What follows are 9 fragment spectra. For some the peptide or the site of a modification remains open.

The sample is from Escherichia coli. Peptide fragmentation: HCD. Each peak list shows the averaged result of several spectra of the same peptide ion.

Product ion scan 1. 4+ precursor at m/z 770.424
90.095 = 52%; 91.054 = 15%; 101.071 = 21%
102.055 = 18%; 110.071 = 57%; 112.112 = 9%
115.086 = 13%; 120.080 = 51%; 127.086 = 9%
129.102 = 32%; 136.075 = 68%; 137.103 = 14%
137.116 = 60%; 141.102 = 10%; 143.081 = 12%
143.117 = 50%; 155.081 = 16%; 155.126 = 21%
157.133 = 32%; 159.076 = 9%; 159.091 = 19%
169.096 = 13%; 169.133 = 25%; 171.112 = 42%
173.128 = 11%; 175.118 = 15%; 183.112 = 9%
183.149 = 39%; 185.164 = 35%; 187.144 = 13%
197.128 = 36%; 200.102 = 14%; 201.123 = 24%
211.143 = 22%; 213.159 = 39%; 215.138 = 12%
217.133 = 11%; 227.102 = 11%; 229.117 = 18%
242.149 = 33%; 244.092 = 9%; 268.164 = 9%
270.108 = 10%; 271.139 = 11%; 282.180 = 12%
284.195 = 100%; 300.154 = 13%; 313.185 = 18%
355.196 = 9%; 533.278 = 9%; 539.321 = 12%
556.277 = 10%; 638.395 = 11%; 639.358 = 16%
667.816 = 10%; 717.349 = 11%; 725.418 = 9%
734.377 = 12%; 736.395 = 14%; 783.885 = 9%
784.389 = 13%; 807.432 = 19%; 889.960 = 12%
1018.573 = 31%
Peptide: VLALAALHHHVDVASEDALVPLASHLDVR(+10)
Reliability: probable
Mods: a heavy SILAC label on R29
Monoisotopic mass: 3077.6650 Da
Matched intensity: 24%
Cleavages seen: 6 of 28
Identified fragments:
- 102.055: immonium E
- 110.071: immonium H
- 185.164: a2
- 213.159: b2
- 282.180: int(PLA)
- 284.195: b3
- 300.154: int(DAL)
- 639.358: b12^2
- 736.395: y6
- 807.432: y7
- 889.960: b17^2

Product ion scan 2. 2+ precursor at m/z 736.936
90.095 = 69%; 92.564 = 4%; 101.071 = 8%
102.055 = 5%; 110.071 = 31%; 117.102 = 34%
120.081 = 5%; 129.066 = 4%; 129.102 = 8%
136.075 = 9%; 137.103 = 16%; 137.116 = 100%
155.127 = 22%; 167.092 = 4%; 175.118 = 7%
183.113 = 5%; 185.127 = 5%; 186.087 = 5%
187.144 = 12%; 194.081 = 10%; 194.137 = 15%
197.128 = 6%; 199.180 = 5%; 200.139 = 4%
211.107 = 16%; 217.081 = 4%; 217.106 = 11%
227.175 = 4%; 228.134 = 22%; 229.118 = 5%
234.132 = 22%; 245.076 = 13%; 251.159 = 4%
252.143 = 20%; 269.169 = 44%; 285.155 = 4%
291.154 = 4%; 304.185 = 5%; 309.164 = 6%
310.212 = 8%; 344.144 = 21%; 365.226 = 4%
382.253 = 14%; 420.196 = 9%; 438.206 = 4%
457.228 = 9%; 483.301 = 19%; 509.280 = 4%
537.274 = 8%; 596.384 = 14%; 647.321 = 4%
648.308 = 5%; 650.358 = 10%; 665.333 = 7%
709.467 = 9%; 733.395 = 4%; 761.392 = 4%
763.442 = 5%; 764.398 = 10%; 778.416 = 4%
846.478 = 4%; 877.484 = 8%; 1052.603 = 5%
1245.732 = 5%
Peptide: VQGK(+8)DEVILTLNK(+8)
Reliability: confident
Mods: a heavy SILAC label on K4 and a heavy SILAC label on K13
Monoisotopic mass: 1471.8581 Da
Matched intensity: 51%
Cleavages seen: 10 of 12
Identified fragments:
- 101.071: immonium Q
- 102.055: immonium E
- 137.116: y1-18
- 155.127: y1
- 200.139: a2
- 211.107: b2-17
- 228.134: b2
- 251.159: y2-18
- 252.143: y2-17
- 269.169: y2
- 285.155: b3
- 309.164: int(GK(+8)D)
- 344.144: int(DEV)
- 365.226: y3-17
- 382.253: y3
- 438.206: int(GK(+8)DE)
- 457.228: int(DEVI)
- 483.301: y4
- 596.384: y5
- 647.321: b6-18
- 648.308: b6-17
- 665.333: b6
- 709.467: y6
- 764.398: b7
- 877.484: b8
- 1052.603: y9
- 1245.732: y11

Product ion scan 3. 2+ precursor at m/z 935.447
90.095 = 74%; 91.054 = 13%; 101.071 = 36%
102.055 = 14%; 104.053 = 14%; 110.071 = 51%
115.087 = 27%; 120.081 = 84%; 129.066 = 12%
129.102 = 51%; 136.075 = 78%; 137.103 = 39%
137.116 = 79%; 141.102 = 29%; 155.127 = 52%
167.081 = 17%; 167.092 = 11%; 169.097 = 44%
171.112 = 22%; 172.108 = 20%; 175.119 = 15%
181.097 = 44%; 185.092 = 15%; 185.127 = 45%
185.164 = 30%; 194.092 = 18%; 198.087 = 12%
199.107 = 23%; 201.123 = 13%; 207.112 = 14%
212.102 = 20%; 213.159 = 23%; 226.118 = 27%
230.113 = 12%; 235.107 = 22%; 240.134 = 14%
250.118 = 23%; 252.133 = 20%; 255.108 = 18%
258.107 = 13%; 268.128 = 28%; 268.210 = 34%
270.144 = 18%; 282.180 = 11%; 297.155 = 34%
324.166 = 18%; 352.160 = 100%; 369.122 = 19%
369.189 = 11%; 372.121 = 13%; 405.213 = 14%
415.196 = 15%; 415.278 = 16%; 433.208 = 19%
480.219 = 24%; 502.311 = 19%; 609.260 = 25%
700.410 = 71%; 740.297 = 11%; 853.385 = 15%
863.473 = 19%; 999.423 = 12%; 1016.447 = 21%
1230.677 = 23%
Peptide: GGPGM(cam)QEM(cam)LYPTSFLK
Reliability: possible
Competing matches: GGPGMQE(cam)M(cam)LYPTSFLK, unlikely
Identified fragments (best match):
- 101.071: immonium Q
- 102.055: immonium E
- 104.053: immonium M
- 120.081: immonium F
- 129.102: y1-18
- 136.075: immonium Y
- 194.092: b3-18
- 212.102: b3

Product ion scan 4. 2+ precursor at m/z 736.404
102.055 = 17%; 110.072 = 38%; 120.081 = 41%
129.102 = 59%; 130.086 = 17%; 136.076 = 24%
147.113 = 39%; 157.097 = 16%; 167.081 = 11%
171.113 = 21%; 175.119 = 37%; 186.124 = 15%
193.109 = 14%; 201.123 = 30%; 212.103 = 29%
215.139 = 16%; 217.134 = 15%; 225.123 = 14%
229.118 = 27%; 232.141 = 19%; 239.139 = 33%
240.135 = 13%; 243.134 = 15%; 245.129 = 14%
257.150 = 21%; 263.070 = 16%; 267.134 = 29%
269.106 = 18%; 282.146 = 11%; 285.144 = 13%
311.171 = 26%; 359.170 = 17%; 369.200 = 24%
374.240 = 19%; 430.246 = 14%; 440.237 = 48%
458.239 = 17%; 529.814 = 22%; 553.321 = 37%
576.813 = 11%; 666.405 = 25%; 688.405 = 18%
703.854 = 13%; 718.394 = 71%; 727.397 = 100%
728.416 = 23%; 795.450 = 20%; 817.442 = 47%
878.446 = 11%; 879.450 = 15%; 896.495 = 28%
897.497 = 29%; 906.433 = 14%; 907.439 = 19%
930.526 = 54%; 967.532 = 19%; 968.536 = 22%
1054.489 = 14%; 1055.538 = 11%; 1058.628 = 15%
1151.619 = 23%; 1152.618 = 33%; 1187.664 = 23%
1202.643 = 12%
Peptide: (ac)-ELEKLENSLGGIK
Reliability: confident
Mods: acetylation on the N-terminus
Monoisotopic mass: 1470.7930 Da
Matched intensity: 31%
Cleavages seen: 7 of 12
Identified fragments:
- 102.055: immonium E
- 129.102: y1-18
- 130.086: y1-17
- 147.113: y1
- 257.150: a2
- 267.134: b2-18
- 285.144: b2
- 374.240: y4
- 529.814: y10^2
- 688.405: y7
- 727.397: precursor-18^2
- 817.442: y8
- 930.526: y9
- 1058.628: y10
- 1187.664: y11

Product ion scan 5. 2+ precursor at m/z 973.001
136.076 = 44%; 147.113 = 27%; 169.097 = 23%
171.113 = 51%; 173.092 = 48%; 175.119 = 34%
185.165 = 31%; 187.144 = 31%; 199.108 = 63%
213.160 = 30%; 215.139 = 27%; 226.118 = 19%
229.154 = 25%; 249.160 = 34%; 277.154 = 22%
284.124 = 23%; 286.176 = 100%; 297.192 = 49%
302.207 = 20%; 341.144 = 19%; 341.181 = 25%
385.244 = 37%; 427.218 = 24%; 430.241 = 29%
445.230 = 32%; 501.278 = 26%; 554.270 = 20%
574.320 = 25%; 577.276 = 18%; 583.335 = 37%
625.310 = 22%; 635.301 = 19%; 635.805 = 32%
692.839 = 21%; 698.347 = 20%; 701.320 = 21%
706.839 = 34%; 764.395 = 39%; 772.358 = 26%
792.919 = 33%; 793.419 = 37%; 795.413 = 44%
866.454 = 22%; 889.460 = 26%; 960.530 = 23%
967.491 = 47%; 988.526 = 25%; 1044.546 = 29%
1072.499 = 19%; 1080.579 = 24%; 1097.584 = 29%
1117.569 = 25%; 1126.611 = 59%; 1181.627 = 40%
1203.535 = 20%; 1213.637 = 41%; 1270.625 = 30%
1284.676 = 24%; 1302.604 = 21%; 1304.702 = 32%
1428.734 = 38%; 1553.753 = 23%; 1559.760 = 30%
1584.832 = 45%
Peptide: TALVMGSASPQ(deam)DLVQAVEK
Reliability: probable
Mods: deamidation on Q11
Monoisotopic mass: 1943.9874 Da
Matched intensity: 13%
Cleavages seen: 5 of 18
Identified fragments:
- 147.113: y1
- 173.092: b2
- 286.176: b3
- 385.244: b4
- 574.320: y5
- 1553.753: b16-17

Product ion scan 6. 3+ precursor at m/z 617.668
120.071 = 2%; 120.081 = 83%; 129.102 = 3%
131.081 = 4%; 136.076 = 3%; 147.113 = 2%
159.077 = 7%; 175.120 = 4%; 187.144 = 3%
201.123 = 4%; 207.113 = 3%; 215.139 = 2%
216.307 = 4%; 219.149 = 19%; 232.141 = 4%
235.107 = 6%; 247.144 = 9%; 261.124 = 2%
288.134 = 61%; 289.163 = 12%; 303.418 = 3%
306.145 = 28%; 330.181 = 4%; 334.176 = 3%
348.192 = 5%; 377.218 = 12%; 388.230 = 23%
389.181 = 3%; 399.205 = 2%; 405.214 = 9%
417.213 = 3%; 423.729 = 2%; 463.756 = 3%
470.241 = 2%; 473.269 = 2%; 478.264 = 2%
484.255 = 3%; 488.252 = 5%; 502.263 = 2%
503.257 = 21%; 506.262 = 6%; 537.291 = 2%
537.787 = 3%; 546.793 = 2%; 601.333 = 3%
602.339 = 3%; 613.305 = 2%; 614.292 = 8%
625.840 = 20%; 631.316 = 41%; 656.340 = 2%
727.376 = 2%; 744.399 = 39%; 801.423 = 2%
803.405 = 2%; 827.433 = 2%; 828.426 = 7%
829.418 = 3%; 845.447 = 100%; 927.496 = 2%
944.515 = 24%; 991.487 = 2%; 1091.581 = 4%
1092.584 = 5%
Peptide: RIM(ox)GKASFVTLQDVGGR
Reliability: confident
Mods: oxidation on M3
Monoisotopic mass: 1849.9833 Da
Matched intensity: 86%
Cleavages seen: 11 of 16
Identified fragments:
- 120.081: immonium F
- 131.081: int(AS-28)
- 159.077: int(AS)
- 175.120: y1
- 187.144: int(TL-28)
- 201.123: int(VT)
- 207.113: int(SF-28)
- 215.139: int(TL)
- 219.149: int(FV-28)
- 232.141: y2
- 235.107: int(SF)
- 247.144: int(FV)
- 261.124: int(IM(ox))
- 288.134: int(ASF-18)
- 289.163: y3
- 306.145: int(ASF)
- 330.181: int(FVT-18)
- 334.176: int(SFV)
- 348.192: int(FVT)
- 388.230: y4
- 405.214: int(ASFV)
- 463.756: y9-18^2
- 503.257: y5
- 537.291: y10-18^2
- 537.787: y10-17^2
- 602.339: b5
- 613.305: y6-18
- 614.292: y6-17
- 631.316: y6
- 727.376: y7-17
- 744.399: y7
- 801.423: b15-18^2
- 827.433: y8-18
- 828.426: y8-17
- 829.418: y8-17 13C
- 845.447: y8
- 927.496: y9-17
- 944.515: y9
- 1091.581: y10
- 1092.584: y10 13C

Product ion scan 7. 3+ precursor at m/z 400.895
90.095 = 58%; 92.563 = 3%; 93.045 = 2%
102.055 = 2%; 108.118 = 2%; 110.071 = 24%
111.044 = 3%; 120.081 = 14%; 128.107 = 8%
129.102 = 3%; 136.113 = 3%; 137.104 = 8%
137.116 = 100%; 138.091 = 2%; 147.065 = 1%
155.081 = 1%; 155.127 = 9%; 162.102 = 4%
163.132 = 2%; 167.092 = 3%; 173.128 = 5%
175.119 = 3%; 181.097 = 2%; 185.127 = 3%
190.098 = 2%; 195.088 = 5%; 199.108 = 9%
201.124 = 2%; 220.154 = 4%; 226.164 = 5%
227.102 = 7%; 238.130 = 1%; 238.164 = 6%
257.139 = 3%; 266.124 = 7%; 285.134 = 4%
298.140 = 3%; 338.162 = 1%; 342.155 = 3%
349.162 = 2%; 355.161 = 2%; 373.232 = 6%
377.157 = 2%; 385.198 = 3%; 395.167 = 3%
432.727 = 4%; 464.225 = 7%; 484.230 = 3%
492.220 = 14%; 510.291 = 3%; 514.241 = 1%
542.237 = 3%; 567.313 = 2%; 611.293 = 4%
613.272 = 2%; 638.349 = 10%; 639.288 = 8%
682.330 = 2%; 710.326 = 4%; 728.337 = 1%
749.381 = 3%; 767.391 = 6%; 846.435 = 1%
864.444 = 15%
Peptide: VTK(+8)PEAGHFAK(+8)
Reliability: confident
Mods: a heavy SILAC label on K3 and a heavy SILAC label on K11
Monoisotopic mass: 1199.6634 Da
Matched intensity: 57%
Cleavages seen: 9 of 10
Identified fragments:
- 102.055: immonium E
- 110.071: immonium H
- 120.081: immonium F
- 137.116: y1-18
- 155.127: y1
- 173.128: a2
- 201.124: b2
- 226.164: y2
- 266.124: int(AGH)
- 298.140: int(PEA)
- 342.155: int(GHF)
- 355.161: int(PEAG)
- 373.232: y3
- 395.167: int(EAGH)
- 432.727: y8^2
- 492.220: int(PEAGH)
- 510.291: y4
- 567.313: y5
- 638.349: y6
- 639.288: int(PEAGHF)
- 749.381: y7-18
- 767.391: y7
- 846.435: y8-18
- 864.444: y8

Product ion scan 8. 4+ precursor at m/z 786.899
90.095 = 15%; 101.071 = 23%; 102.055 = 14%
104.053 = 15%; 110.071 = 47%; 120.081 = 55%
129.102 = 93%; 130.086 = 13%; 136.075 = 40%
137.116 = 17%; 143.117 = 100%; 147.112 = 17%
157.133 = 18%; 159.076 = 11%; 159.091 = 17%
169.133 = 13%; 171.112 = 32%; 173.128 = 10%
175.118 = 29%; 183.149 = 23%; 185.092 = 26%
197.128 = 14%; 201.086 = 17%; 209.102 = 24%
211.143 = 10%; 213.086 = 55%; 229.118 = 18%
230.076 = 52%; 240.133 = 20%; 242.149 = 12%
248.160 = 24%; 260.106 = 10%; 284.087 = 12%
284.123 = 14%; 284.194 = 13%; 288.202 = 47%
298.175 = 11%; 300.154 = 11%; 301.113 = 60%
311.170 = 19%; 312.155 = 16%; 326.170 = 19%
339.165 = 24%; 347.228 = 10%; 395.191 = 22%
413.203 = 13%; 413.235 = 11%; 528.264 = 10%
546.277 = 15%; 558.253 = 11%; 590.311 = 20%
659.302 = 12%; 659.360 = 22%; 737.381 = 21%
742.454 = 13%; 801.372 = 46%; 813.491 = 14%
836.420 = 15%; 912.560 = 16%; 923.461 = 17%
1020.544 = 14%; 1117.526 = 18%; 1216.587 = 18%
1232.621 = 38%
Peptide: AVNDAIAEMQK(+8)DGTLQALSEKWFGADVTK
Reliability: probable
Mods: a heavy SILAC label on K11
Monoisotopic mass: 3143.5689 Da
Matched intensity: 36%
Cleavages seen: 7 of 28
Identified fragments:
- 101.071: immonium Q
- 102.055: immonium E
- 104.053: immonium M
- 120.081: immonium F
- 129.102: y1-18
- 130.086: y1-17
- 143.117: a2
- 147.112: y1
- 159.091: immonium W
- 171.112: b2
- 248.160: y2
- 300.154: int(DAI)
- 301.113: int(NDA)
- 347.228: y3
- 590.311: y6
- 737.381: y7
- 923.461: y8

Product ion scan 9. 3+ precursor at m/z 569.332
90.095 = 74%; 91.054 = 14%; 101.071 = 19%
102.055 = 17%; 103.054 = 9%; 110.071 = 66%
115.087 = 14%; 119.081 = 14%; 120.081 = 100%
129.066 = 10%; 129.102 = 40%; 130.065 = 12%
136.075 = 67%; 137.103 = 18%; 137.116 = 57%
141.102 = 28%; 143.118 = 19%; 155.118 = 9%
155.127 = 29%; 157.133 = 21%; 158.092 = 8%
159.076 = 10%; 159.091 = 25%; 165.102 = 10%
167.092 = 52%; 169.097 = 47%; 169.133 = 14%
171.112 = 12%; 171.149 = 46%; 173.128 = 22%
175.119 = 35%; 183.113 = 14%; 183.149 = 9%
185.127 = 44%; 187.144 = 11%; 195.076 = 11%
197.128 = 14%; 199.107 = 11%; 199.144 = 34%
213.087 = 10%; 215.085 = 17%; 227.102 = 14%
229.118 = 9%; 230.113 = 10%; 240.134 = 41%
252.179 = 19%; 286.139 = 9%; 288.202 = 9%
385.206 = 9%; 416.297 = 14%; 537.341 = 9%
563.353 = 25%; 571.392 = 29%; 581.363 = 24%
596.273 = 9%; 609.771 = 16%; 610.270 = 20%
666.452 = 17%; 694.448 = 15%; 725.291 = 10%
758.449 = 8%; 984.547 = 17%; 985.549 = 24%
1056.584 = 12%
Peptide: R(+10)VTITIAADSIETAVK(+8)
Reliability: possible
Competing matches: QGTKDAARLAGLHVLR, unlikely
Identified fragments (best match):
- 102.055: immonium E
- 137.116: y1-18
- 155.127: y1
- 175.119: b3-18^2
- 563.353: b5-18
- 581.363: b5
- 666.452: a6
- 694.448: b6